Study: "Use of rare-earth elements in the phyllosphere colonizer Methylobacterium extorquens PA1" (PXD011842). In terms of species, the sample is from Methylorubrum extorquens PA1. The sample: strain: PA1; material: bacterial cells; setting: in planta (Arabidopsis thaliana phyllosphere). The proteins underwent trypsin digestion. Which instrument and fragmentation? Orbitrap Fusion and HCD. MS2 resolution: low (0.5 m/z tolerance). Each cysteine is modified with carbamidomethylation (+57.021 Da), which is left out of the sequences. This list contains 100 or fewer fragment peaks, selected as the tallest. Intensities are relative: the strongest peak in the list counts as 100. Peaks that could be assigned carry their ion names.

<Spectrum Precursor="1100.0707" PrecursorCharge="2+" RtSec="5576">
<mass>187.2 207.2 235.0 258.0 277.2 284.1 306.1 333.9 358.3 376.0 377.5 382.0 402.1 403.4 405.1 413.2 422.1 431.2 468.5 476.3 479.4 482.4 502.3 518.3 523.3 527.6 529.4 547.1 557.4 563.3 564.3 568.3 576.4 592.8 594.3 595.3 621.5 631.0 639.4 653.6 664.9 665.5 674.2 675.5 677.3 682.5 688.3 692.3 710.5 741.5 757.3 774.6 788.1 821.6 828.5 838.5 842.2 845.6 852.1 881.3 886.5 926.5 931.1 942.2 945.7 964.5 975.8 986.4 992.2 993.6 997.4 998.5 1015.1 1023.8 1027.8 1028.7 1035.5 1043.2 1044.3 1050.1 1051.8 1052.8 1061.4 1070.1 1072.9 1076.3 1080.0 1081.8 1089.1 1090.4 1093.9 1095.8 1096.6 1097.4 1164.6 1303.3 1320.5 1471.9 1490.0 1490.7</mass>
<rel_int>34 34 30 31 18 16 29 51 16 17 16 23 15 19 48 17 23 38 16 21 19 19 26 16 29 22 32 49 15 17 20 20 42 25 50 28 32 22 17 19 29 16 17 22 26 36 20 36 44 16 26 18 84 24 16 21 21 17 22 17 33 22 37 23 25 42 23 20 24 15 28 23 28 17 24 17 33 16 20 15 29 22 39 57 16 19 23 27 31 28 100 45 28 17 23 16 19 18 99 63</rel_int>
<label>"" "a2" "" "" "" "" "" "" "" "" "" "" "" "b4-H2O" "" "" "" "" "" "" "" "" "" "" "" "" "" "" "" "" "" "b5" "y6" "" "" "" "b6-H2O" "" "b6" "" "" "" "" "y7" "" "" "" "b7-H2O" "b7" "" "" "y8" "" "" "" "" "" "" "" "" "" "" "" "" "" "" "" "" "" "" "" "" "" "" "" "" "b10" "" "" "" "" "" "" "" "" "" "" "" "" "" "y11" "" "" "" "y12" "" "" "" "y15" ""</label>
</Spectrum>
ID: YAGEFAAPDLAYGVVVSSAIAK
Confidence in the match: 99%
Modifications: none
Molecular formula: C102H155N23O31
Calculated monoisotopic mass: 2198.1259 Da
Mass error: +0.4 ppm
Matched intensity: 19%
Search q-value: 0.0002